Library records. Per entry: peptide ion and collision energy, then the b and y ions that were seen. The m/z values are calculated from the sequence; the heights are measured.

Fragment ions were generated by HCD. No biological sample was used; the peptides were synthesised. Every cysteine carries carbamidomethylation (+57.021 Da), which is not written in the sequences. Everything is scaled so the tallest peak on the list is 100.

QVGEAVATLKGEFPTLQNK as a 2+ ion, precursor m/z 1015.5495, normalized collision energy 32
[147.113,18][y1+] [228.134,43][b2+] [261.156,50][y2+]
[389.214,14][y3+] [414.198,14][b4+] [502.298,21][y4+]
[700.399,100][y6+] [773.435,18][y14++] [847.467,21][y7+]
[951.520,18][y18++] [1033.531,71][y9+] [1161.626,54][y10+]
[1274.710,25][y11+] [1375.758,61][y12+] [1446.795,71][y13+]

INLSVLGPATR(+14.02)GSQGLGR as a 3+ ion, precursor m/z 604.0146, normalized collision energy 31
[228.134,44][b2+] [341.218,7][b3+] [428.250,3][b4+]
[527.319,2][b5+] [557.310,20][y11++] [585.821,80][y12++]
[642.363,93][y13++] [674.358,2][y7+] [691.897,46][y14++]
[735.413,100][y15++] [791.955,67][y16++] [848.976,25][y17++]

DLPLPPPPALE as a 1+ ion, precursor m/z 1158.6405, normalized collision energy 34
[229.118,2][b2+] [261.145,2][y2+] [326.171,13][b3+]
[429.234,7][y4+] [439.255,2][b4+] [526.287,61][y5+]
[536.308,4][b5+] [623.340,41][y6+] [633.361,2][b6+]
[720.393,100][y7+]

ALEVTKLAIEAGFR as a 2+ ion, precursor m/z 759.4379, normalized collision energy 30
[175.119,26][y1+] [185.128,42][b2+] [314.171,76][b3+]
[413.239,22][b4+] [450.246,25][y4+] [502.798,7][y9++]
[514.287,22][b5+] [553.322,19][y10++] [579.289,18][y5+]
[602.856,17][y11++] [642.382,7][b6+] [667.377,37][y12++]
[692.373,31][y6+] [755.466,17][b7+] [763.410,96][y7+]
[876.494,100][y8+] [1004.589,55][y9+] [1105.636,72][y10+]
[1204.705,16][y11+] [1333.747,7][y12+]

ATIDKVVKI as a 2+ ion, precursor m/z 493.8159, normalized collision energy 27
[132.102,29][y1+] [173.092,78][b2+] [260.197,68][y2+]
[286.176,2][b3+] [293.718,3][y5++] [351.231,9][y6++]
[359.265,20][y3+] [401.203,18][b4+] [407.773,76][y7++]
[428.269,21][b8++] [458.297,72][y8++] [529.298,13][b5+]
[586.429,31][y5+] [628.366,62][b6+] [701.456,86][y6+]
[727.435,100][b7+] [814.540,81][y7+] [855.530,12][b8+]
[915.587,8][y8+]

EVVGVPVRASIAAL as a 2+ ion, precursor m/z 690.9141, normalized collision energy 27
[132.102,7][y1+] [203.139,12][y2+] [229.118,25][b2+]
[274.176,3][y3+] [328.187,7][b3+] [385.208,33][b4+]
[449.279,4][y9++] [484.277,15][b5+] [497.788,3][b10++]
[545.329,2][y6+] [554.330,1][b11++] [589.848,4][b12++]
[625.367,2][b13++] [701.430,2][y7+] [897.552,100][y9+]
[994.568,3][b10+] [996.620,4][y10+] [1053.641,21][y11+]
[1107.652,7][b11+] [1152.710,11][y12+] [1178.689,9][b12+]
[1249.726,3][b13+]

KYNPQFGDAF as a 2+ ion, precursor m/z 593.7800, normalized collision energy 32
[166.086,100][y1+] [237.123,27][y2+] [292.166,7][b2+]
[316.164,5][b5++] [406.208,45][b3+] [556.240,5][y5+]
[631.320,35][b5+] [778.388,17][b6+] [781.352,18][y7+]
[835.410,6][b7+] [950.437,64][b8+] [1021.474,28][b9+]

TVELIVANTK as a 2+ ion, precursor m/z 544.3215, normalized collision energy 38
[147.113,30][y1+] [201.123,100][b2+] [248.160,27][y2+]
[330.166,45][b3+] [362.203,48][y3+] [433.241,90][y4+]
[443.250,6][b4+] [532.309,70][y5+] [645.393,50][y6+]
[758.477,25][y7+] [887.520,44][y8+]